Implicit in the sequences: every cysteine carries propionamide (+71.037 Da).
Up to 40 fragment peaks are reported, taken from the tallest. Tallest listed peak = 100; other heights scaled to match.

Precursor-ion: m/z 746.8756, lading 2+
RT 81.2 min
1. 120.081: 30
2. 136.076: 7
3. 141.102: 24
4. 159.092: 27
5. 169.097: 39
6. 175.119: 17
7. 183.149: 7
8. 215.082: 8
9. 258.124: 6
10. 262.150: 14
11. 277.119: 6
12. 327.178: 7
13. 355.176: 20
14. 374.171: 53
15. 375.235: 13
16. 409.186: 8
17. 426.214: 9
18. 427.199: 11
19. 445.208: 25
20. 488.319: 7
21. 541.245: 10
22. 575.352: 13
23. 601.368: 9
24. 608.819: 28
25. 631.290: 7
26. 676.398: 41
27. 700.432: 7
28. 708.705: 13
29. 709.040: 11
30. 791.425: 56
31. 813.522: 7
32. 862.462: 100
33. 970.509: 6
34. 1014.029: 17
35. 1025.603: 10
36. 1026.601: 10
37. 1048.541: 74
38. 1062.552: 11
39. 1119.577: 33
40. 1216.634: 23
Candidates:
  [+27.9949]-TFPAWADTSILSR - 0.85
  other - 0.15
PTMs: formylation on the N-terminus
Error: +0.6 ppm
Backbone bonds with an ion: 11 of 12
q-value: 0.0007
From protein: Methylmalonate-semialdehyde/malonate-semialdehyde dehydrogenase [acylating], mitochondrial (ALDH6A1, Q07536)
Position in protein: 91-103
Measured neutral mass: 1491.737 Da
Stretches of unproven order: T1-F2
Peak assignments:
862.462: y8
1048.541: y9
791.425: y7
374.171: b3
676.398: y6
169.097: internal PA
1119.577: y10
120.081: imm. F
608.819: y11++
159.092: imm. W
445.208: b4
141.102: internal PA-CO
1216.634: y11
355.176: internal PAW
175.119: y1
262.150: y2
375.235: y3
575.352: y5
427.199: b4-H2O
426.214: internal PAWA
631.290: b5
488.319: y4
258.124: internal AW
277.119: b2

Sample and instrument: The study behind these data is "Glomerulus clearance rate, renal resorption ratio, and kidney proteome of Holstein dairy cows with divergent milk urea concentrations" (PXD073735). The biological source of the sample is Bos taurus. Recorded for this sample: strain: German Holstein; material: kidney cortex and medulla; medium: total mixed ration, 15% crude protein. Proteins were cut into peptides with trypsin. Instrument used: Q Exactive HF.